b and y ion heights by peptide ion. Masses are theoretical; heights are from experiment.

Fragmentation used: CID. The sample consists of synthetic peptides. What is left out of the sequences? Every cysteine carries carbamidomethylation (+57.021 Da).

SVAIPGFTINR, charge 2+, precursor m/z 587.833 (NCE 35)
187.108 <60> b2+
258.145 <260> b3+
371.229 <320> b4+
402.246 <10> y3+
402.722 <100> y7++
459.264 <40> y8++
494.782 <50> y9++
503.294 <30> y4+
544.317 <20> y10++
672.372 <10> b7+
707.383 <20> y6+
804.436 <999> y7+
917.520 <20> y8+
988.557 <40> y9+

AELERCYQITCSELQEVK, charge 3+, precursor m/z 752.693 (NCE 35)
246.181 <70> y2+
375.224 <130> y3+
416.724 <20> y7++
461.708 <40> b7++
496.740 <80> y8++
503.282 <230> y4+
525.737 <420> b8++
547.263 <410> y9++
582.279 <549> b9++
599.315 <50> b5+
603.805 <120> y10++
616.366 <240> y5+
632.803 <559> b10++
667.835 <130> y11++
712.818 <210> b11++
745.409 <130> y6+
759.345 <10> b6+
820.856 <290> b13++
829.382 <30> y13++
832.441 <420> y7+
877.398 <330> b14++
922.409 <60> b7+
941.427 <350> b15++
971.953 <70> y15++
992.472 <470> y8+
1005.948 <380> b16++
1028.495 <150> y16++
1050.467 <200> b8+
1055.483 <999> b17++
1093.519 <450> y9+
1163.551 <260> b9+
1206.604 <120> y10+
1264.599 <50> b10+

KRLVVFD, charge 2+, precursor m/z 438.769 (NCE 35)
134.045 <40> y1+
249.182 <10> b4++
281.113 <729> y2+
285.203 <130> b2+
298.716 <50> b5++
372.250 <879> b6++
374.721 <20> y6++
380.182 <70> y3+
398.287 <30> b3+
479.250 <10> y4+
497.356 <370> b4+
592.334 <20> y5+
596.424 <999> b5+
743.493 <150> b6+
748.435 <60> y6+

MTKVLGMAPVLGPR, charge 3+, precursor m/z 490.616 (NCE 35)
233.095 <20> b2+
272.172 <40> y2+
319.703 <999> y6++
329.193 <559> y3+
355.221 <160> y7++
361.190 <20> b3+
381.206 <60> b7++
416.725 <470> b8++
420.742 <30> y8++
442.277 <280> y4+
449.252 <30> y9++
460.259 <20> b4+
465.251 <80> b9++
505.794 <40> y10++
514.785 <170> b10++
541.346 <80> y5+
571.327 <270> b11++
573.343 <40> b5+
599.838 <80> b12++
619.376 <60> y12++
630.364 <70> b6+
638.398 <599> y6+
648.364 <20> b13++
669.900 <160> y13++
709.436 <50> y7+
761.405 <100> b7+
832.442 <410> b8+
1010.582 <10> y10+
1028.563 <20> b10+

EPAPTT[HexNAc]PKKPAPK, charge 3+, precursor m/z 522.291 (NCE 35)
206.631 <10> y4++
244.166 <10> y2+
383.253 <40> y7++
412.255 <30> y4+
496.240 <20> b5+
513.261 <60> b8++
535.316 <40> y8++
577.309 <20> b9++
585.840 <70> y9++
625.835 <20> b10++
634.366 <999> y10++
669.885 <230> y11++
709.880 <30> b12++
718.411 <20> y12++

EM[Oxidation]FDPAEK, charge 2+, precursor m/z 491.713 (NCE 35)
147.113 <30> y1+
276.155 <40> y2+
277.085 <30> b2+
347.193 <20> y3+
427.192 <20> y7++
444.245 <999> y4+
539.181 <50> b4+
559.272 <270> y5+
706.341 <430> y6+
707.271 <120> b6+

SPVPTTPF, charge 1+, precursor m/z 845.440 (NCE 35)
263.139 <110> y2+
284.160 <30> b3+
364.187 <80> y3+
381.213 <30> b4+
482.261 <30> b5+
562.287 <999> y5+
583.309 <579> b6+
661.356 <70> y6+

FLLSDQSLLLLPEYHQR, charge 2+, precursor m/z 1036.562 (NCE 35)
440.236 <20> y3+
576.303 <10> b5+
603.300 <70> y4+
704.361 <10> b6+
732.342 <10> y5+
791.393 <20> b7+
829.395 <999> y6+
904.477 <40> b8+
906.486 <40> y15++
942.479 <380> y7+
1017.562 <100> b9+
1055.563 <200> y8+
1130.646 <140> b10+
1168.647 <130> y9+
1243.730 <90> b11+
1281.731 <30> y10+
1368.763 <30> y11+
1496.822 <30> y12+

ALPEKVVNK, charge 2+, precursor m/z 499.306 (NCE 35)
185.128 <88> b2+
261.156 <35> y2+
360.224 <35> y3+
407.245 <999> y7++
459.293 <70> y4+
463.787 <88> y8++
587.388 <140> y5+
638.387 <18> b6+
716.430 <70> y6+
737.456 <35> b7+
813.483 <789> y7+
851.499 <35> b8+

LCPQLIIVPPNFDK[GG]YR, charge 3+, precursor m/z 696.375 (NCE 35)
274.122 <170> b2+
527.259 <10> y7++
575.786 <579> y8++
580.320 <10> y3+
612.317 <40> b5+
625.320 <190> y9++
681.862 <50> y10++
725.401 <80> b6+
738.404 <20> y11++
794.946 <10> y12++
838.486 <110> b7+
858.975 <10> y13++
907.502 <999> y14++
937.554 <170> b8+
1053.511 <30> y7+
1150.564 <200> y8+
1249.632 <10> y9+

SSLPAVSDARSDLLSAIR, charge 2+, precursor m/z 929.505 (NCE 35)
359.240 <30> y3+
385.208 <30> b4+
446.272 <80> y4+
456.245 <20> b5+
536.275 <20> b11++
551.322 <999> y10++
555.314 <30> b6+
559.356 <70> y5+
593.789 <10> b12++
608.836 <60> y11++
642.346 <40> b7+
652.352 <20> y12++
672.440 <979> y6+
701.886 <80> y13++
737.405 <20> y14++
750.389 <10> b15++
757.373 <50> b8+
785.931 <310> y15++
787.467 <120> y7+
828.410 <20> b9+
842.473 <80> y16++
874.499 <230> y8+
885.989 <60> y17++
984.511 <90> b10+
1030.600 <20> y9+
1071.543 <30> b11+
1101.637 <270> y10+
1186.570 <909> b12+
1216.664 <20> y11+
1299.654 <50> b13+
1303.696 <30> y12+
1412.738 <60> b14+
1499.770 <30> b15+
1570.855 <90> y15+
1683.939 <180> y16+